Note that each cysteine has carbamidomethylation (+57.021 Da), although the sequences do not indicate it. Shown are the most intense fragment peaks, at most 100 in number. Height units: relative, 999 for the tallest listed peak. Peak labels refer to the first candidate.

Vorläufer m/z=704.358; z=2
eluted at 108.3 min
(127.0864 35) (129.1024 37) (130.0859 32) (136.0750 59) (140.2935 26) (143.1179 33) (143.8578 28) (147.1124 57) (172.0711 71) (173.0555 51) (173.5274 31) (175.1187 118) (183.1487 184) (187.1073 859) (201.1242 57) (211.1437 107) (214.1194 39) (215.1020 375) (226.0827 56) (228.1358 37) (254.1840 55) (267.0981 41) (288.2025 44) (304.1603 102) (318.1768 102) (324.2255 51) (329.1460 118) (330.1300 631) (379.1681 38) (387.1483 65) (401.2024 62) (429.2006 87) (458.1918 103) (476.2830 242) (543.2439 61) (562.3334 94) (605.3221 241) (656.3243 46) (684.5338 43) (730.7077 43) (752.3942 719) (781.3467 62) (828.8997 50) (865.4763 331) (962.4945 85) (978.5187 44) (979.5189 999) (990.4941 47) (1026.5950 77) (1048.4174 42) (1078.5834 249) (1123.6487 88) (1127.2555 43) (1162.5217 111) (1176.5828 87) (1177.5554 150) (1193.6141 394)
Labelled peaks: 175.12 y1 +R | 288.20 y2 +I | 476.28 y4 +ST | 605.32 y5 +E | 752.39 y6 +F | 865.48 y7 +L | 979.52 y8 +N | 1078.58 y9 +V | 1193.61 y10 +D | 215.10 b2 +DV | 330.13 b3 +D | 429.20 b4 +V | 543.24 b5 +N | 656.32 b6 +L | 962.49 y8-17 | 1176.58 y10-17 | 187.11 a2 | 401.20 a4 | 214.12 int(VN) | 228.14 int(NL) | 329.15 int(DVN)
Top candidate: DVDVNLFESTIR, near certain
PTMs: none
Formula: C61H98N16O22
Share of listed intensity explained: 72%
Bond coverage: 9 of 11
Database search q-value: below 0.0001
From protein: Endoplasmic reticulum mannosyl-oligosaccharide 1,2-alpha-mannosidase (MAN1B1, Q9UKM7)
Protein's organism: Homo sapiens
Neutral mass: 1406.701 Da

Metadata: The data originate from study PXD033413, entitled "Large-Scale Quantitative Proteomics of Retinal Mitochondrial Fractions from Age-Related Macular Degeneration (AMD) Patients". The analysed material came from Homo sapiens. The sample: material: retinal pigment epithelium, organelle-enriched fraction; clinical group: no AMD (Minnesota Grading System stage 1). Enzyme: trypsin. The instrument in this experiment was Orbitrap Fusion Lumos.